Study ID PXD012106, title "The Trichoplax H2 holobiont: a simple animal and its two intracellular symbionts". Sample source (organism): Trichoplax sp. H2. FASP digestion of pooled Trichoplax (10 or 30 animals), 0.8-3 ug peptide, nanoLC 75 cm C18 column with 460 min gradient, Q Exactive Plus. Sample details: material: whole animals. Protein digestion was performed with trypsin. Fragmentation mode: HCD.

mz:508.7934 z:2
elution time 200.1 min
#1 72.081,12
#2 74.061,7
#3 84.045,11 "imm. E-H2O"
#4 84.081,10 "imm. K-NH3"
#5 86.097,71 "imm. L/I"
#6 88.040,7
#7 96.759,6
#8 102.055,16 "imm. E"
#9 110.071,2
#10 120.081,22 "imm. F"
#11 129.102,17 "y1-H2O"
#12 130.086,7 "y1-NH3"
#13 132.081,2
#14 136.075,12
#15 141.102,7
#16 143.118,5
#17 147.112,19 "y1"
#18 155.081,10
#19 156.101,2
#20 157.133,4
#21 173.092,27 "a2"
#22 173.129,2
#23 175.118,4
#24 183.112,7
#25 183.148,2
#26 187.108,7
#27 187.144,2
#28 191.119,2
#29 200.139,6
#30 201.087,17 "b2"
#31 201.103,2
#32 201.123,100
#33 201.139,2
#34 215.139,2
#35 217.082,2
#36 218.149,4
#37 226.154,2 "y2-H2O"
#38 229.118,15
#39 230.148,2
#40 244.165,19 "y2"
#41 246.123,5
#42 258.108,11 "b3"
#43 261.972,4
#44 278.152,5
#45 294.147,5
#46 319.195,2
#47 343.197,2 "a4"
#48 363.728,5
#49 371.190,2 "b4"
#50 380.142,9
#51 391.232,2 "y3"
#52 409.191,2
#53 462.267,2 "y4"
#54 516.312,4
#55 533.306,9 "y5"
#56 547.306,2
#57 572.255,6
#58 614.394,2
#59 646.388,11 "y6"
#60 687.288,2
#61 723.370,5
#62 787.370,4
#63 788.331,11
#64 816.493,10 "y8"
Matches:
- AEGLLAAFPK	0.99
Modifications: none; Molecular formula: C48H77N11O13; Monoisotopic mass: 1015.5702 Da; Share of listed intensity explained: 48%; Cleavages seen: 8 of 9; Residues whose order the peaks leave open: A1-E2